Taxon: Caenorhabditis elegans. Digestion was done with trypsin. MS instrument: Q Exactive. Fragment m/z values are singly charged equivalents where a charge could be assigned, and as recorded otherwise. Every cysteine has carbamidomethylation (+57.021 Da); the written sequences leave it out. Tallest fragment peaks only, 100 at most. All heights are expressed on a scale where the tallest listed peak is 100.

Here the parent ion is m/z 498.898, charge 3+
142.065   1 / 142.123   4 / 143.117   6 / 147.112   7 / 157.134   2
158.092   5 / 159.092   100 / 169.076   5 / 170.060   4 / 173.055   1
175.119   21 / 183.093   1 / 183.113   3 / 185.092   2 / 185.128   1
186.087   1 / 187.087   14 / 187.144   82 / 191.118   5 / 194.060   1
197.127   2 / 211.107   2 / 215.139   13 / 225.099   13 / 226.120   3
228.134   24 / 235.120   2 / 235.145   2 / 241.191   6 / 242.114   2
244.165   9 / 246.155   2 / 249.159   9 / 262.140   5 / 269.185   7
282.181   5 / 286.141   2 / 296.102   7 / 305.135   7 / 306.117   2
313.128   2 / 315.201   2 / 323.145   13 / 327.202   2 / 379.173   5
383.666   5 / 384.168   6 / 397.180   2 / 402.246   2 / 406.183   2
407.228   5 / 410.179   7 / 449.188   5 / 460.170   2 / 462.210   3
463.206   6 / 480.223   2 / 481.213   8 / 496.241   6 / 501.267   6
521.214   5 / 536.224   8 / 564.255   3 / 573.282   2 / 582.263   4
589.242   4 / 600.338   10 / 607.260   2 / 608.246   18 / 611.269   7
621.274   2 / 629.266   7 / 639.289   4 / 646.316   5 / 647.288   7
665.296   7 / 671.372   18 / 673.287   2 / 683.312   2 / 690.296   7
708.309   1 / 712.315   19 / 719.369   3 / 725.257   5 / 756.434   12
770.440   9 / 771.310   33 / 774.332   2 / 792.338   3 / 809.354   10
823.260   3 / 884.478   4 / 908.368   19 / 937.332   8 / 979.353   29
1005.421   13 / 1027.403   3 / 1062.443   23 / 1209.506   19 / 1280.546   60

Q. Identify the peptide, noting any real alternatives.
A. TIAFGPHYSGCER
Conf.: confident

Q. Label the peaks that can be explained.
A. {"187.144": "a2", "1280.546": "y11", "771.310": "y6", "1062.443": "y9", "175.119": "y1", "1209.506": "y10", "908.368": "y7", "608.246": "y5", "1005.421": "y8", "215.139": "b2", "158.092": "y1-NH3", "521.214": "y4", "197.127": "b2-H2O"}

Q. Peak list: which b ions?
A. b2.

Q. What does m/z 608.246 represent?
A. The peak at m/z 608.246 comes from y5, that is, the last 5 residues (SGCER), charge 1+.

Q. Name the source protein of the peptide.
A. Papilin (mig-6, O76840), residues 897 to 909.